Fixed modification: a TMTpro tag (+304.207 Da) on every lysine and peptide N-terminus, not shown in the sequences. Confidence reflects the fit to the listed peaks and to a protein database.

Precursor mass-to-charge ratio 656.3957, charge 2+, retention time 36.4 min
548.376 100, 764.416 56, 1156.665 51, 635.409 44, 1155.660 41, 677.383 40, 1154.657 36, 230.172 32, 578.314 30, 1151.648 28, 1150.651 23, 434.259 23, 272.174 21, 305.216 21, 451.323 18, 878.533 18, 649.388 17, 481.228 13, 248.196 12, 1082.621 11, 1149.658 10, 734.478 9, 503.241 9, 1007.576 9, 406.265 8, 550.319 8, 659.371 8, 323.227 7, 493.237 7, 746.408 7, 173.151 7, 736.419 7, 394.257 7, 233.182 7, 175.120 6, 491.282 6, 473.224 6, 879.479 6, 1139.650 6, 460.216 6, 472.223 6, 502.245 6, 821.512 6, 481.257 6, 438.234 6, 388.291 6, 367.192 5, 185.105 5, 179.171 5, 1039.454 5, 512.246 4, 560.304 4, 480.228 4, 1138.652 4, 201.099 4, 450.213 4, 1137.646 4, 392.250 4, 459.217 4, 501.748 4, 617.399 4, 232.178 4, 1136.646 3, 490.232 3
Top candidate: EGSVSPK [high]
Modifications: only the fixed ones; Bond coverage: 6 of 6; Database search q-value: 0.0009; Source protein: Thioredoxin-related transmembrane protein 4 (Tmx4, Q8C0L0); Position in protein: 300-306; Order taken from the database: none
Marked peaks: 305.216 -> cleaved tag, 406.265 -> a1, 434.259 -> b1, 451.323 -> y1, 491.282 -> b2, 548.376 -> y2, 550.319 -> a3, 560.304 -> b3-H2O, 578.314 -> b3, 617.399 -> y3-H2O, 635.409 -> y3, 649.388 -> a4, 659.371 -> b4-H2O, 677.383 -> b4, 734.478 -> y4, 736.419 -> a5, 746.408 -> b5-H2O, 764.416 -> b5, 821.512 -> y5, 878.533 -> y6

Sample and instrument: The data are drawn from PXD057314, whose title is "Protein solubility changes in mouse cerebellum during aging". Taxonomy: Mus musculus. Peptides were produced with trypsin as the protease. Spectra were recorded on Orbitrap Exploris 480 using HCD fragmentation.